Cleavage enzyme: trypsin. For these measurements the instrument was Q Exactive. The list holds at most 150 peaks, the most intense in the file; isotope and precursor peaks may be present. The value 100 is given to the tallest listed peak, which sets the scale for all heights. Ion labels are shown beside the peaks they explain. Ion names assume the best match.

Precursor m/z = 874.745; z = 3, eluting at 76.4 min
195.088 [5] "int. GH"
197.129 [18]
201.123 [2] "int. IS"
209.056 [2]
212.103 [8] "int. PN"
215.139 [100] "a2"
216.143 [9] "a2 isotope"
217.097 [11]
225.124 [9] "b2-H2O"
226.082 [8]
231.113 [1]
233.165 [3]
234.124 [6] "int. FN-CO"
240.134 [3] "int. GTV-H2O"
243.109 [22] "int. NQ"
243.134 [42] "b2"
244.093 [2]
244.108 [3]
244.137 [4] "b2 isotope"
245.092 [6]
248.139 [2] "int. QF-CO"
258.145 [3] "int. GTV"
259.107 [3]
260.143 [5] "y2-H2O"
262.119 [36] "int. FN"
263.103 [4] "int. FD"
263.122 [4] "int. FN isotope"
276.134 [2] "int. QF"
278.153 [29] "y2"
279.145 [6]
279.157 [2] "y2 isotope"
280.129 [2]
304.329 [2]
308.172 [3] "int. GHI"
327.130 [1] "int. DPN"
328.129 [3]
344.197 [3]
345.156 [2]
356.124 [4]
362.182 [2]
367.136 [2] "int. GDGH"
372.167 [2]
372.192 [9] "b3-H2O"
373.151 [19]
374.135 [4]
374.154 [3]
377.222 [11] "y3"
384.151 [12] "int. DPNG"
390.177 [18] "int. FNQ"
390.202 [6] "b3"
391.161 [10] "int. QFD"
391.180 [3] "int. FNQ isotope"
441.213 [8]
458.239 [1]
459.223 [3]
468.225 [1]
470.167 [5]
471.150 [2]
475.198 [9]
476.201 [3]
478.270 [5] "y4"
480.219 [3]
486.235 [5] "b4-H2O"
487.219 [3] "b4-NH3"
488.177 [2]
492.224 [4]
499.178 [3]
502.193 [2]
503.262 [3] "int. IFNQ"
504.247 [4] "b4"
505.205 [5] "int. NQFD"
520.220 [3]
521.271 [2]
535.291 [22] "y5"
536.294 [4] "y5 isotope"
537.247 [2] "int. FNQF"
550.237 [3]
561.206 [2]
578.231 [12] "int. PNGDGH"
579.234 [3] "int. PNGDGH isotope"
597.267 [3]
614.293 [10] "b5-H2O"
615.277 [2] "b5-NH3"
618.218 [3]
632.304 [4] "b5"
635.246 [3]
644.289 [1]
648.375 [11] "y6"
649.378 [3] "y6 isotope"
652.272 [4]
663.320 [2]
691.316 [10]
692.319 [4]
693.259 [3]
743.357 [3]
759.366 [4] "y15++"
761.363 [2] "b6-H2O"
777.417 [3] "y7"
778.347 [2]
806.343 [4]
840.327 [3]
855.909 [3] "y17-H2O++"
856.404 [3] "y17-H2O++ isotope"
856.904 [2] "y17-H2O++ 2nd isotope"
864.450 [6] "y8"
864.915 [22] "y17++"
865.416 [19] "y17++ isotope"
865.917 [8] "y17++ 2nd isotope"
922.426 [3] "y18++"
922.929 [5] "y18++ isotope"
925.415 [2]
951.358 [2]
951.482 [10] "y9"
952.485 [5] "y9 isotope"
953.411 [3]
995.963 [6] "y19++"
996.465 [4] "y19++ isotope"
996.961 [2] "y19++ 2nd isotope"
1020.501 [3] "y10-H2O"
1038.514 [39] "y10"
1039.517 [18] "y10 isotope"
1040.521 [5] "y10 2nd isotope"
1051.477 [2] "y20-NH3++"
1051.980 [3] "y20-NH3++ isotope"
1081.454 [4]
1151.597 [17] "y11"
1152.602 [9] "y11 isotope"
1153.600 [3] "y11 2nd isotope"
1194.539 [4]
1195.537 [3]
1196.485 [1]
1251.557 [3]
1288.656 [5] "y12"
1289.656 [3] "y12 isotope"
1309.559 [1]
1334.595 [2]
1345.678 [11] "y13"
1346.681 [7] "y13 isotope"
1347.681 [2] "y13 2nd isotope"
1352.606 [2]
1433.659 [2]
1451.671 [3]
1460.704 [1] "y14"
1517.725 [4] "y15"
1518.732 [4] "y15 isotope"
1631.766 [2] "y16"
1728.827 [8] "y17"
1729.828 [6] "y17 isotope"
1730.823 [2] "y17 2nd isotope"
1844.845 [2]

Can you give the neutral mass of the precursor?
A neutral mass of 2621.213 Da follows from (m/z − 1.00728) × 3.

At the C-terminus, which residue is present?
Lysine, i.e. K.

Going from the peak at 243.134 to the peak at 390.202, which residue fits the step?
Peak-to-peak difference 147.068; matches phenylalanine (F), residue mass 147.068.

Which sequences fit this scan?
EIFNQFDPNGDGHISSSEIGTVMK
ID confidence: high